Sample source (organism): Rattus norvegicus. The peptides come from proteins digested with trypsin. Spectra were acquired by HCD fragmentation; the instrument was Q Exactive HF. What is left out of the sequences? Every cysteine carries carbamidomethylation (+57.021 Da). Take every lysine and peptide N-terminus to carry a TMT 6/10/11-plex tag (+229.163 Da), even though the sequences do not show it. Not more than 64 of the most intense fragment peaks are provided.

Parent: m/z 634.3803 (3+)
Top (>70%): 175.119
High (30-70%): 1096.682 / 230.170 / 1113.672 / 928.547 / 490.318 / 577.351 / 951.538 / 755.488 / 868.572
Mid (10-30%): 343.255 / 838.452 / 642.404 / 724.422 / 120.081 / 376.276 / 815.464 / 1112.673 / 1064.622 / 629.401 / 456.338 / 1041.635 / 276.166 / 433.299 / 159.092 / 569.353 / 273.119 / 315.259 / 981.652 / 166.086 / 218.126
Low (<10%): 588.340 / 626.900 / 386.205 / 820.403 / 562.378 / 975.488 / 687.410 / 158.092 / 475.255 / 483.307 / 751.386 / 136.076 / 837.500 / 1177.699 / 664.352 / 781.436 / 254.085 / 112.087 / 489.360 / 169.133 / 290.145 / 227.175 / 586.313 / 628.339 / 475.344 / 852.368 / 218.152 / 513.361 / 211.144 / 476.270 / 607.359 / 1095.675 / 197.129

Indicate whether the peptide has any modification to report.
No, nothing to report.

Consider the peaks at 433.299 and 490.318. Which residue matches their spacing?
For a gap of 57.019, the match is glycine (G), with residue mass 57.021.

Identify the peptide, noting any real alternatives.
PLEPDGILLFSGGK (prob. 0.98)

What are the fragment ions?
230.170,intact tag
490.318,y3
577.351,y4
951.538,b7
838.452,b6
724.422,y5
120.081,Imm-F
376.276,y1
1064.622,b8
433.299,y2
569.353,b3
837.500,y6
1177.699,b9
781.436,b5